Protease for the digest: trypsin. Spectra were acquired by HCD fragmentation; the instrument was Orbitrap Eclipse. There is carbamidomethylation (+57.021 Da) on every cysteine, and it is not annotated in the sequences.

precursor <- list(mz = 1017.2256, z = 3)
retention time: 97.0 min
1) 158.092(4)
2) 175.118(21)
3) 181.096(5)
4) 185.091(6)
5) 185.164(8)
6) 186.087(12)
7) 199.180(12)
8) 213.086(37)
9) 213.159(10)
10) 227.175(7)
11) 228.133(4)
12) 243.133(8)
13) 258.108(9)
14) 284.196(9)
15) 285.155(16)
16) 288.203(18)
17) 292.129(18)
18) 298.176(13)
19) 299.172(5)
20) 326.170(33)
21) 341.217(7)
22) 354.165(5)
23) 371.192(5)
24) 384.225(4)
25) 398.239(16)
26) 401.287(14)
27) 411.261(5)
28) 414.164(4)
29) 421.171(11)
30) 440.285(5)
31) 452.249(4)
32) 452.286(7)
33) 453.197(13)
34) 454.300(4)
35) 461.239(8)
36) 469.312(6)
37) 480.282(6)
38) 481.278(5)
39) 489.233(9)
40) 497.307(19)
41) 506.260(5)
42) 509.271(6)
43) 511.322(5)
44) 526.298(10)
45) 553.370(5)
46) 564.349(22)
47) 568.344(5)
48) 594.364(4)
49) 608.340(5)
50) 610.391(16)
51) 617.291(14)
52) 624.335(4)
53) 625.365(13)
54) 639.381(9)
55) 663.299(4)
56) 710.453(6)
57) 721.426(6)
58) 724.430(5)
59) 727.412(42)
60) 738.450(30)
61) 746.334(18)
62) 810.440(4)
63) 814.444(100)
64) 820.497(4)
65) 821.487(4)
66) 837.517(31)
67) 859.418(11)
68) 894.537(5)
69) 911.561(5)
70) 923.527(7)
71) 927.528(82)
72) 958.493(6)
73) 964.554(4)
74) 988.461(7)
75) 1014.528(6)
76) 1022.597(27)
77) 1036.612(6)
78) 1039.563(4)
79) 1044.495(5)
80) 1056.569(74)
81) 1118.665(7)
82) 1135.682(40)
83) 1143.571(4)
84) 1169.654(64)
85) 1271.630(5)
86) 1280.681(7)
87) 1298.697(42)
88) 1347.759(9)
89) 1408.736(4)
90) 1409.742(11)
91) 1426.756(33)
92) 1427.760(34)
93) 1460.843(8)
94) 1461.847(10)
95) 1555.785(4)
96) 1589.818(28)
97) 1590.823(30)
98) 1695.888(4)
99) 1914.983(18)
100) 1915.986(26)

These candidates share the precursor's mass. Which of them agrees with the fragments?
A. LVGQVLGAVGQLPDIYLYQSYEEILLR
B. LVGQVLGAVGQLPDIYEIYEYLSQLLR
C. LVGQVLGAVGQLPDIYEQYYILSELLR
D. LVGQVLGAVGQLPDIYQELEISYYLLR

D, that is, LVGQVLGAVGQLPDIYQELEISYYLLR. Compare the matched b and y ions: 18 for A, 18 for B, 19 for C and 25 for D.

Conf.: 0.99
Ion assignments: y1-17 at 158.092, y1 at 175.118, internal PD-28 at 185.091, a2 at 185.164, internal GQ at 186.087, internal LL-28 at 199.180, internal PD at 213.086, b2 at 213.159, internal LL at 227.175, internal QV at 228.133, internal EL at 243.133, internal QE at 258.108, internal VGQ at 285.155, y2 at 288.203, internal YQ at 292.129, internal GQL at 299.172, internal LPD at 326.170, internal QVL at 341.217, internal QEL at 371.192, internal VGQV at 384.225, b4 at 398.239, y3 at 401.287, internal SYY at 414.164, internal YQE at 421.171, a5 at 469.312, b5-17 at 480.282, internal PDIY at 489.233, b5 at 497.307, y4 at 564.349, b6 at 610.391, internal PDIYQ at 617.291, a8 at 710.453, b8-17 at 721.426, y5 at 727.412, b8 at 738.450, internal PDIYQE at 746.334, y6 at 814.444, b9-17 at 820.497, b9 at 837.517, b10 at 894.537, y7 at 927.528, y16^2+ at 1014.528, b11 at 1022.597, y8 at 1056.569, b12 at 1135.682, y9 at 1169.654, y10-18 at 1280.681, y10 at 1298.697, b14 at 1347.759, y11-18 at 1408.736, y11 at 1426.756, y11 M+1 at 1427.760, b15 at 1460.843, b15 M+1 at 1461.847, y12 at 1589.818, y12 M+1 at 1590.823, y15 at 1914.983, y15 M+1 at 1915.986